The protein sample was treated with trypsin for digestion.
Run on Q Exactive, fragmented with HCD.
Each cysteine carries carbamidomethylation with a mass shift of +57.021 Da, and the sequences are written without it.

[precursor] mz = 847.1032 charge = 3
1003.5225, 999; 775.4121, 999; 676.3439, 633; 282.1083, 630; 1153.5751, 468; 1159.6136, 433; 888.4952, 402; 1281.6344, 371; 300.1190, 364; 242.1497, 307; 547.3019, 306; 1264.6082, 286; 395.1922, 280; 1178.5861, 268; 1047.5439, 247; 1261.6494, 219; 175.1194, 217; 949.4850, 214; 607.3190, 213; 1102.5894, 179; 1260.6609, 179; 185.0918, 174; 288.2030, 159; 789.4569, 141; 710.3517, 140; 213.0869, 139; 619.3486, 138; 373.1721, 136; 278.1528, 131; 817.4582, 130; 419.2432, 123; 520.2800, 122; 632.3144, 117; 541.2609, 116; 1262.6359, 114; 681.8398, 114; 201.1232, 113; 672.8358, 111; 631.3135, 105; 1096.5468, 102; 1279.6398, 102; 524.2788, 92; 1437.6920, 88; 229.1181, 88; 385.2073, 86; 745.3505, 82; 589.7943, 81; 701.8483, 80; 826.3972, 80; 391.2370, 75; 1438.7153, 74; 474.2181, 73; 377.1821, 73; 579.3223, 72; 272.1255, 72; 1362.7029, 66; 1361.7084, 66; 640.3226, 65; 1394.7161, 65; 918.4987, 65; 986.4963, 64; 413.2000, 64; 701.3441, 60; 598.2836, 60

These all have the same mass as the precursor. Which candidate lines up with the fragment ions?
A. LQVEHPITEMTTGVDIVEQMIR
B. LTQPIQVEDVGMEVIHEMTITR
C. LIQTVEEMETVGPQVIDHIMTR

LQVEHPITEMTTGVDIVEQMIR (A). The b and y ion matches total 24 for A, 1 for B and 1 for C.

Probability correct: 0.99
Interpreted peaks: {"175.1194": "y1", "201.1232": "VE-CO internal", "229.1181": "VE internal", "242.1497": "b2", "272.1255": "GVD internal", "288.2030": "y2", "373.1721": "TGVD internal", "385.2073": "GVDI internal", "419.2432": "y3", "524.2788": "b9++", "547.3019": "y4", "579.3223": "a5", "589.7943": "b10++", "607.3190": "b5", "631.3135": "b11-H2O++", "640.3226": "b11++", "676.3439": "y5", "681.8398": "b12-H2O++", "710.3517": "b13-H2O++", "775.4121": "y6", "817.4582": "b7", "826.3972": "b15++", "888.4952": "y7", "918.4987": "b8", "986.4963": "y8-NH3", "1003.5225": "y8", "1047.5439": "b9", "1102.5894": "y9", "1159.6136": "y10", "1178.5861": "b10", "1260.6609": "y11", "1279.6398": "b11", "1361.7084": "y12", "1362.7029": "y12 13C", "1437.6920": "b13"}
Likely co-fragmented peptide: DPSIQGFCGIVEIMK (2+), giving b2 213.0869, y2 278.1528, b3 300.1190, y3 391.2370, b4 413.2000, y4 520.2800, b5 541.2609, b6 598.2836, y5 619.3486, b7 745.3505, y7 789.4569, y8 949.4850, y9 1096.5468, y10 1153.5751, y11 1281.6344, y12 1394.7161